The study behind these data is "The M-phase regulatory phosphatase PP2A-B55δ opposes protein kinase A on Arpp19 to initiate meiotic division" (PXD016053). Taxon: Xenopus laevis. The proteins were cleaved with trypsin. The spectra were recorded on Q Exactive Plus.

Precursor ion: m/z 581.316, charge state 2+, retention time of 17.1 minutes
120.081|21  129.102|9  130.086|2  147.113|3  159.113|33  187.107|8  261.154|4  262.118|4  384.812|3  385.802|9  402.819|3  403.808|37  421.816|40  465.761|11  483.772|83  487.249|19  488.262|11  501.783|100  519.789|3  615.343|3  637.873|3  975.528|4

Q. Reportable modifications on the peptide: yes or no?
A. No, none to report.

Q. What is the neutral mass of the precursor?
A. Using (m/z − 1.00728) × 2, the mass is 1160.617 Da.

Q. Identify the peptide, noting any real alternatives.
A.
1. SVFNVKPENK - 0.99

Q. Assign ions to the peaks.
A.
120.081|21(imm. F)  129.102|9(y1-18)  130.086|2(y1-17)  147.113|3(y1)  159.113|33(a2)  187.107|8(b2)  261.154|4(y2)  262.118|4(?)  384.812|3(?)  385.802|9(?)  402.819|3(?)  403.808|37(?)  421.816|40(?)  465.761|11(?)  483.772|83(?)  487.249|19(y4)  488.262|11(y8^2)  501.783|100(?)  519.789|3(?)  615.343|3(y5)  637.873|3(?)  975.528|4(y8)

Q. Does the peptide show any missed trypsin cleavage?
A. It has none.

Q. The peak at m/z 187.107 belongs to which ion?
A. m/z 187.107: b2, the first 2 residues (SV), charge 1+.